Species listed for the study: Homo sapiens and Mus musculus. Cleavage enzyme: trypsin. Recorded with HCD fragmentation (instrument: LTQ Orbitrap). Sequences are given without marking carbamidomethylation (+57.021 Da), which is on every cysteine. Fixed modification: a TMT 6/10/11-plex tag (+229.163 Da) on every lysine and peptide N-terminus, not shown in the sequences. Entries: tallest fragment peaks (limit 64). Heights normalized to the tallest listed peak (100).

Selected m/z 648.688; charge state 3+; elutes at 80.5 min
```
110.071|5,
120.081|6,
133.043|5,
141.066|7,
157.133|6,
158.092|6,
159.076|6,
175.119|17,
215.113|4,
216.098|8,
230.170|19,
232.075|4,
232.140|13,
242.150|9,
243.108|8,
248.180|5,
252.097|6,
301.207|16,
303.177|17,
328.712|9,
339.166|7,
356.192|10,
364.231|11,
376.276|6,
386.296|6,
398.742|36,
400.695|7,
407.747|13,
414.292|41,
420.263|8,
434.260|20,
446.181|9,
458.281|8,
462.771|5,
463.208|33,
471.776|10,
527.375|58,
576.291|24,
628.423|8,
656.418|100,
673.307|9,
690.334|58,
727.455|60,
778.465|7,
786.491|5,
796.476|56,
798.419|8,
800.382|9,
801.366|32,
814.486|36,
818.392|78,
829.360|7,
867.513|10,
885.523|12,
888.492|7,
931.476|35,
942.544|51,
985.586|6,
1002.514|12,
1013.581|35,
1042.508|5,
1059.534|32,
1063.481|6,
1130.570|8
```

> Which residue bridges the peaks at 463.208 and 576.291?
The gap comes to 113.083. The residue that fits is leucine or isoleucine (L/I), residue mass 113.084.

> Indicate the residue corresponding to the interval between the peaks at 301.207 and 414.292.
Gap: 113.085 | Match: leucine or isoleucine (L/I) | Residue mass: 113.084

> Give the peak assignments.
mz,ion
175.119,y1
232.140,y2
303.177,y3
463.208,y4
576.291,y5
690.334,y6
818.392,y7
931.476,y8
1002.514,y9
1059.534,y10
1130.570,y11
301.207,b1
414.292,b2
527.375,b3
656.418,b4
727.455,b5
814.486,b6
885.523,b7
942.544,b8
1013.581,b9
158.092,y1-17
215.113,y2-17
446.181,y4-17
673.307,y6-17
801.366,y7-17
1042.508,y10-17
796.476,b6-18
867.513,b7-18
386.296,a2
628.423,a4
786.491,a6
985.586,a9
141.066,internal AS-18
159.076,internal AS
216.098,internal SAG
232.075,internal CA
242.150,internal IQ
243.108,internal QN
356.192,internal IQN
133.043,immonium C(cam)
230.170,whole tag

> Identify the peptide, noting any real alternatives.
AILEASAGAIQNLCAGR
Certainty: 99%

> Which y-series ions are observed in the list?
y1, y2, y3, y4, y5, y6, y7, y8, y9, y10 and y11.

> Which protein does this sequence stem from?
Catenin delta-1 (CTNND1, O60716, Homo sapiens), residues 679 to 695; number of other genes with the same peptide: 2.

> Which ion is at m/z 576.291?
m/z 576.291 is identified as y5, representing the last 5 residues (LCAGR), charge 1+.